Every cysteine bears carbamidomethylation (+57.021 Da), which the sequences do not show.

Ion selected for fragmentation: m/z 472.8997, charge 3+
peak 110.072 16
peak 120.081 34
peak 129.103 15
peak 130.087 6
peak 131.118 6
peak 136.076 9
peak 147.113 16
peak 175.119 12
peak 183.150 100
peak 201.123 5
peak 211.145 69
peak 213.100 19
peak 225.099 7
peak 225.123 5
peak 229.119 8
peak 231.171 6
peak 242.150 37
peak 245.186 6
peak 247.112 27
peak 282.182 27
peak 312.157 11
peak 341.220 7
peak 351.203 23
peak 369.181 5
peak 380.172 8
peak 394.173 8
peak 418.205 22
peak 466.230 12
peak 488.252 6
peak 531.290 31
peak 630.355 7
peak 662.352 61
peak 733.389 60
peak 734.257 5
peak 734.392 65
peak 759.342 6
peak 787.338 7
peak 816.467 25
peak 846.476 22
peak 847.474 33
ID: FSHFMHVIAGDR
How sure: 0.90
Molecular formula: C64H93N19O16S
Monoisotopic mass: 1415.6768 Da
Precursor error: +0.3 ppm
Bond coverage: 4 of 11
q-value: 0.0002
From protein: Adenosine deaminase (ada, Q6DG22)
Order taken from the database: F1-H6, A9-D11
Peak identities:
mz,ion
120.081,imm. F
531.290,y_5
418.205,y_4
110.072,imm. H
175.119,y_1
394.173,b_6(2+)
787.338,b_6
630.355,y_6
759.342,a_6

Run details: This one is from Danio rerio. Enzyme used for proteolysis: trypsin. Setup: Q Exactive HF, HCD.